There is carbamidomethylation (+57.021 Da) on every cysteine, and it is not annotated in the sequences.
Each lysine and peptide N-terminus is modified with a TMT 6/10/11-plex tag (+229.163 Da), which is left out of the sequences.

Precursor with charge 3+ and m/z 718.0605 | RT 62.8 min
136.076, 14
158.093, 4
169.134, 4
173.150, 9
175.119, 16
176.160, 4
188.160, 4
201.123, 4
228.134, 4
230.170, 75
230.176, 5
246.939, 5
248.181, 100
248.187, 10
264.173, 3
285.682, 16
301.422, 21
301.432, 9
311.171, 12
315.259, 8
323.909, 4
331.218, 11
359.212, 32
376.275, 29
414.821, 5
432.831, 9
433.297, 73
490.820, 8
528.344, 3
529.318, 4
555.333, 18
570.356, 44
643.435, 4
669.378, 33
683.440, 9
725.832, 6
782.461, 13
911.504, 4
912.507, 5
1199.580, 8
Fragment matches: internal-SL (201.12), internal-NL (228.13), tag ion (230.17), y3++ (285.68), internal-PVN (311.17), a1 (331.22), b1 (359.21), y1 (376.28), y2 (433.30), b3 (555.33), y3 (570.36), b4 (669.38), y4 (683.44), b5 (782.46), b6 (911.50), b6 iso1 (912.51)
Likeliest peptide: EPVNLEGDDASLIHGK, probability 0.99
Modified residues: only the fixed ones; Monoisotopic mass: 2151.1577 Da; Precursor mass error: +0.9 ppm; Cleavages seen: 9 of 15; From protein: Sodium-dependent neutral amino acid transporter B(0)AT2 (Slc6a15, Q8BG16); Protein positions: 665-680

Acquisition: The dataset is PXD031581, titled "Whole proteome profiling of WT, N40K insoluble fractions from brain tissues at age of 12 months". Derived from Mus musculus. Protein cleavage by trypsin. Run on Q Exactive HF, fragmented with HCD.